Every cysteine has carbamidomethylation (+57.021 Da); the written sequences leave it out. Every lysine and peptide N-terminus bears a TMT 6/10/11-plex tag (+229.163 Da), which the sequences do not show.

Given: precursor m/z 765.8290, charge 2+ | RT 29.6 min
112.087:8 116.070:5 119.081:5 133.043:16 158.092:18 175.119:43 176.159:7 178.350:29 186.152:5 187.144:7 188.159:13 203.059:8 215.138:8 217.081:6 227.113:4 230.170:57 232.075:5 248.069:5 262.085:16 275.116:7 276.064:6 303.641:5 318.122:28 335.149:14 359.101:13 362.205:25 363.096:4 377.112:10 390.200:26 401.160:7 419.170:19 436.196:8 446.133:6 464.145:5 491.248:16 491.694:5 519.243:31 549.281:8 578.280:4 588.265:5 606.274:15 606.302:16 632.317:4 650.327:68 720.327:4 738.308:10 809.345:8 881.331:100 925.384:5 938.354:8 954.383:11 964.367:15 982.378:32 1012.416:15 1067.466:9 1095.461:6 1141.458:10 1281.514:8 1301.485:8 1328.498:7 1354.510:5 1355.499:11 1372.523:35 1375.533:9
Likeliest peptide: CESCDTLTCR
Confidence: almost certain, 99%
Other contenders: n/a
Share of listed intensity explained: 75%; Bond coverage: 8 of 9; Cleavage: one end was not made by the enzyme; Stretches of unproven order: C4-D5
Annotated peaks:
112.087 8 imm R-NH3
116.070 5 none
119.081 5 none
133.043 16 imm C(cam)
158.092 18 y1-NH3
175.119 43 y1
176.159 7 none
178.350 29 none
186.152 5 none
187.144 7 int TL-CO
188.159 13 none
203.059 8 none
215.138 8 int TL
217.081 6 int ES
227.113 4 none
230.170 57 tag ion
232.075 5 none
248.069 5 int SC
262.085 16 int TC
275.116 7 none
276.064 6 int CD
303.641 5 none
318.122 28 y2-NH3
335.149 14 y2
359.101 13 int ESC-H2O
362.205 25 a1
363.096 4 int SCD
377.112 10 int ESC
390.200 26 b1
401.160 7 none
419.170 19 y3-NH3
436.196 8 y3
446.133 6 none
464.145 5 int SCDT
491.248 16 a2
491.694 5 none
519.243 31 b2
549.281 8 y4
578.280 4 a3
588.265 5 b3-H2O
606.274 15 b3
606.302 16 none
632.317 4 y5-H2O
650.327 68 y5
720.327 4 none
738.308 10 none
809.345 8 none
881.331 100 b5
925.384 5 y7
938.354 8 none
954.383 11 a6
964.367 15 b6-H2O
982.378 32 b6
1012.416 15 y8
1067.466 9 a7
1095.461 6 b7
1141.458 10 y9
1281.514 8 none
1301.485 8 none
1328.498 7 none
1354.510 5 none
1355.499 11 none
1372.523 35 none
1375.533 9 none

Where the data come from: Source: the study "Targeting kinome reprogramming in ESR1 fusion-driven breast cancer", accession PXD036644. Species in the dataset: Homo sapiens and Mus musculus. Recorded for this sample: material: patient-derived xenograft tumor; clinical group: ER-positive breast cancer; fraction: 05. Digestion of the proteins employed trypsin. The peptide ions were fragmented by HCD; the mass spectrometer was LTQ Orbitrap.